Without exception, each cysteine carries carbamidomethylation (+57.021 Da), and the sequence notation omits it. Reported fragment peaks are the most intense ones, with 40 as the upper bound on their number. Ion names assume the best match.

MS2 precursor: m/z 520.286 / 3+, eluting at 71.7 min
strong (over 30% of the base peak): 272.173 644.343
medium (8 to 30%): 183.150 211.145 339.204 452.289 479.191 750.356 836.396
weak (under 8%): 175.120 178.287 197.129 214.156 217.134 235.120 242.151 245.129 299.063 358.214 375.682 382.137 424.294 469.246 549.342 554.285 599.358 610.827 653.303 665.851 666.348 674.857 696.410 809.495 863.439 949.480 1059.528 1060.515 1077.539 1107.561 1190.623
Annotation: {"y1 +R": 175.12, "y2 +P": 272.17, "y5 +HED": 653.30, "y6 +P": 750.36, "y6^2": 375.68, "y7 +I": 863.44, "y9 +PF": 1107.56, "y9^2": 554.29, "y10^2 +L": 610.83, "y11^2 +Q": 674.86, "b2 +PI": 211.15, "b3 +Q": 339.20, "b4 +L": 452.29, "b5 +P": 549.34, "b6 +F": 696.41, "b7 +I": 809.50, "b11^2": 644.34, "y11-H2O^2": 665.85, "y11-NH3^2": 666.35, "a2": 183.15, "a4": 424.29, "int. IQ-CO": 214.16, "int. PF-CO": 217.13, "int. PH": 235.12, "int. IQ": 242.15, "int. PF": 245.13, "int. LPF": 358.21, "int. HED": 382.14, "int. PHED": 479.19}
Sequence: PIQLPFIPHEDPR [high]
Molecular formula: C73H111N19O19
Monoisotopic mass: 1557.8304 Da
Bonds covered: 9 of 12
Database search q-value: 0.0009
Protein: Dihydrolipoyl dehydrogenase (lpdA, P0A9P2)
Residues: 149-161
Protein's organism: Escherichia coli
Observed mass: 1557.836 Da

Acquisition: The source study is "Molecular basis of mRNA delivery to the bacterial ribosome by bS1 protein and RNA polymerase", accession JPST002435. The sample was sourced from Escherichia coli. Experimental condition: fraction: peptide SEC fraction 10. Proteins were subjected to digestion with trypsin. MS instrument: Orbitrap Fusion Lumos | fragmentation: HCD.